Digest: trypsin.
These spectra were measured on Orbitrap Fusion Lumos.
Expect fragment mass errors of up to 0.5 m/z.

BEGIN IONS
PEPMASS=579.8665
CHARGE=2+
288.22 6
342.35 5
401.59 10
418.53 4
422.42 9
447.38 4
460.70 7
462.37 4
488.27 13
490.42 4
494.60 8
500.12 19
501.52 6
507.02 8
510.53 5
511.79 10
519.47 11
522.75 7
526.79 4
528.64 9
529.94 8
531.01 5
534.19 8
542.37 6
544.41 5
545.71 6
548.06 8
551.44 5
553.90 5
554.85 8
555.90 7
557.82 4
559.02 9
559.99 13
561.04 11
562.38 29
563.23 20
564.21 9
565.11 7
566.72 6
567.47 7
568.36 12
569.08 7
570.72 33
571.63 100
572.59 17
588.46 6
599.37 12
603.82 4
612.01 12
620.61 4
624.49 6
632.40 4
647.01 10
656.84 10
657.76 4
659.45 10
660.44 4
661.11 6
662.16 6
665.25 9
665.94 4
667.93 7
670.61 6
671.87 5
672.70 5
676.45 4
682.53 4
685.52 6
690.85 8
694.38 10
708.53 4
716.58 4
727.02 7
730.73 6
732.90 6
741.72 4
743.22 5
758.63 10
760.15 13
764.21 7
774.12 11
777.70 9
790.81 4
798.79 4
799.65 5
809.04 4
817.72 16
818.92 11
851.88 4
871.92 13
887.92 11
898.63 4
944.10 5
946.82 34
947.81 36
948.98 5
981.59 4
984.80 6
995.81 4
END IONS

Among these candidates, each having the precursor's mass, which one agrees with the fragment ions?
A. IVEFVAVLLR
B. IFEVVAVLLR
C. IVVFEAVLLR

A
How many b and y ions does each candidate match? 13 for A, 11 for B and 10 for C.

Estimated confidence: very high, 99%
Ions assigned: 401.59 -> y3 | 571.63 -> y5 | 670.61 -> y6 | 817.72 -> y7 | 946.82 -> y8 | 342.35 -> b3 | 588.46 -> b5 | 659.45 -> b6 | 758.63 -> b7 | 984.80 -> b9 | 570.72 -> precursor-H2O 2+ | 572.59 -> y5 isotope | 660.44 -> b6 isotope